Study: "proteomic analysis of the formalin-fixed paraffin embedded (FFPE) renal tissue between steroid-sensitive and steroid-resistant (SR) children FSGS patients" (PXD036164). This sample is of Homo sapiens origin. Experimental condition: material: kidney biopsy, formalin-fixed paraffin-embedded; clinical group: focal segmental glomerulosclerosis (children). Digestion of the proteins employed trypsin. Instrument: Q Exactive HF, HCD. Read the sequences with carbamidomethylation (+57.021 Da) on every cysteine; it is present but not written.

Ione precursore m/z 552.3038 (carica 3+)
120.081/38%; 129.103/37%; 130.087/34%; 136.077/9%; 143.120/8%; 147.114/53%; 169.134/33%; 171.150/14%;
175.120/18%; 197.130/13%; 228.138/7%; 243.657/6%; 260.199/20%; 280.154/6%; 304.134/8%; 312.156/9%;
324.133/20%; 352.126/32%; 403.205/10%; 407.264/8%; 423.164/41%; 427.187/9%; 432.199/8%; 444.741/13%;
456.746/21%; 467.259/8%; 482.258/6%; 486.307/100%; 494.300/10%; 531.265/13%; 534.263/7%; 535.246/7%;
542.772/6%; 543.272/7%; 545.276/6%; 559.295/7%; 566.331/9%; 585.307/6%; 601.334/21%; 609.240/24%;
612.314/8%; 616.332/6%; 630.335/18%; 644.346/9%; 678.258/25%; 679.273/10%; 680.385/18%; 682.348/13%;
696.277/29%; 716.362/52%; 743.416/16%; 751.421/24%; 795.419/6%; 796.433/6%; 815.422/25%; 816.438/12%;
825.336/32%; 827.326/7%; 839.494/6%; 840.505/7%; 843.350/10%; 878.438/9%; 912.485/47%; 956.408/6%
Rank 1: VVGM[Oxidation]VGALPVDDPTLR
Confidence: 0.99
PTMs: oxidation on M4; Precursor mass error: +8.2 ppm; Matched intensity: 33%; Bonds covered: 8 of 15; Source protein: N-acetyltransferase 8 (NAT8, Q9UHE5); Residues: 118-133; Precursor neutral mass: 1653.890 Da; Order taken from the database: V1-M4, V5-G6, P9-V10, P13-L15
What each peak is:
486.307 → y4
716.362 → y6
912.485 → y8
601.334 → y5
456.746 → y8^2
175.120 → y1
630.335 → b7
743.416 → b8
171.150 → a2
403.205 → b4
312.156 → internal PVD
427.187 → internal PVDD
566.331 → b7-CH4SO
304.134 → internal VGM[Oxidation]
559.295 → b6
228.138 → internal VGA
243.657 → y4^2